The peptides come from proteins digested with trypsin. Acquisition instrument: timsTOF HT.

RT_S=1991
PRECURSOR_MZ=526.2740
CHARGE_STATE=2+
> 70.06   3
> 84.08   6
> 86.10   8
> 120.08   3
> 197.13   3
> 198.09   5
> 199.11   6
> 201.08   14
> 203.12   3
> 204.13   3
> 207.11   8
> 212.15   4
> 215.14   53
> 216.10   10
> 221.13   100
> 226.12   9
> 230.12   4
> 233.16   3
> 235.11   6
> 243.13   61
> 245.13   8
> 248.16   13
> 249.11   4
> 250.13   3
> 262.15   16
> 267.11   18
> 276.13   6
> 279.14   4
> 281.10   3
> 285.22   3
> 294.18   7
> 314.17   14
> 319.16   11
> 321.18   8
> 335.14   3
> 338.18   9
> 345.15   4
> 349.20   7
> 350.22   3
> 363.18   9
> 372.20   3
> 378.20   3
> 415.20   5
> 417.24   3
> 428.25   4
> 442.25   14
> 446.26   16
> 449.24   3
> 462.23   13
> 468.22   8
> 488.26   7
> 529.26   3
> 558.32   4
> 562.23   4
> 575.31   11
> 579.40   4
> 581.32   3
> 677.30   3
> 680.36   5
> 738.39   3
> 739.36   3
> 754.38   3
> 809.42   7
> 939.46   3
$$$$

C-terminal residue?
Arginine (R).

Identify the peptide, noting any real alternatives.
{"IEAYLAQ(deam)SR": "95%"}

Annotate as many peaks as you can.
mz,ion
86.10,immonium L/I
215.14,a2
243.13,b2
245.13,y2-NH3
262.15,y2
314.17,b3
462.23,y4
575.31,y5
738.39,y6
809.42,y7

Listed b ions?
b2 and b3.

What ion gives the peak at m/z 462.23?
Peak at m/z 462.23, assigned y4: the last 4 residues (AQSR), charge 1+.